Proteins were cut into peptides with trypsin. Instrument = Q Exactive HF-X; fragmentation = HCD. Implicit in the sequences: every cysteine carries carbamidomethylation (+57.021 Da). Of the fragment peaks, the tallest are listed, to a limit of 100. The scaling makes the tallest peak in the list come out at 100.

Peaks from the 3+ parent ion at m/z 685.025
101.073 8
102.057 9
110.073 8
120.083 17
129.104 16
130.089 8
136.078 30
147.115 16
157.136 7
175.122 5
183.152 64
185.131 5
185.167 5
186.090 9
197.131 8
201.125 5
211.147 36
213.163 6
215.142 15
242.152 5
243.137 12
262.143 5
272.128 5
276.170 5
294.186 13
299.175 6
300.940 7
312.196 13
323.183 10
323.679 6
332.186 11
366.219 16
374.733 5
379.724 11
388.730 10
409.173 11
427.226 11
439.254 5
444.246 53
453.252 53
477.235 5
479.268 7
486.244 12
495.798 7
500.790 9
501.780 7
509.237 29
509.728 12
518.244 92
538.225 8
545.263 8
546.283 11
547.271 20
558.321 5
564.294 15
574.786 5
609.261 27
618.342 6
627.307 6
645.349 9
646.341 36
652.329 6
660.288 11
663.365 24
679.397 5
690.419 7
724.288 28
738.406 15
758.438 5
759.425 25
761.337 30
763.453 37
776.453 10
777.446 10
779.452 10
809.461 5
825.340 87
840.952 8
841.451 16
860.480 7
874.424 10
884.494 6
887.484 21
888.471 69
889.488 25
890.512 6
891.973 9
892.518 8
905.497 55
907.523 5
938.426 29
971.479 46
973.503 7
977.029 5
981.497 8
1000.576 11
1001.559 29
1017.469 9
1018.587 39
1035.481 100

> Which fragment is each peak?
101.073 (a1), 102.057 (E immonium), 110.073 (H immonium), 129.104 (y1-H2O), 130.089 (y1-NH3), 147.115 (y1), 183.152 (int(IP-CO)), 185.167 (int(VI-CO)), 186.090 (b2), 197.131 (int(LT-H2O)), 211.147 (int(IP)), 213.163 (int(VI)), 215.142 (int(LT)), 242.152 (int(IQ)), 243.137 (int(IE)), 262.143 (y2), 294.186 (int(PLT-H2O)), 299.175 (b3), 312.196 (int(PLT)), 323.183 (b6-H2O²⁺), 332.186 (b6²⁺), 379.724 (b7-H2O²⁺), 388.730 (b7²⁺), 427.226 (int(PLTD)), 444.246 (b8-H2O²⁺), 453.252 (b8²⁺), 479.268 (int(HVIE)), 486.244 (y9-CH4SO²⁺), 500.790 (b9-H2O²⁺), 509.237 (y9-H2O²⁺), 509.728 (y9-NH3²⁺), 518.244 (y9²⁺), 538.225 (y4), 545.263 (y5-CH4SO), 546.283 (b5-H2O), 547.271 (b5-NH3), 558.321 (b10²⁺), 564.294 (b5), 574.786 (y10²⁺), 609.261 (y5), 627.307 (int(PLTDAE)), 645.349 (b6-H2O), 646.341 (b6-NH3), 660.288 (y6-CH4SO), 663.365 (b6), 724.288 (y6), 758.438 (b7-H2O), 759.425 (b7-NH3), 761.337 (y7-CH4SO), 776.453 (b7), 825.340 (y7), 874.424 (y8-CH4SO), 887.484 (b8-H2O), 888.471 (b8-NH3), 905.497 (b8), 938.426 (y8), 971.479 (y9-CH4SO), 1000.576 (b9-H2O), 1001.559 (b9-NH3), 1017.469 (y9-H2O), 1018.587 (b9), 1035.481 (y9)

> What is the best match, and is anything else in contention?
QGIQHVIEIPLTDAEM(ox)DK (99%)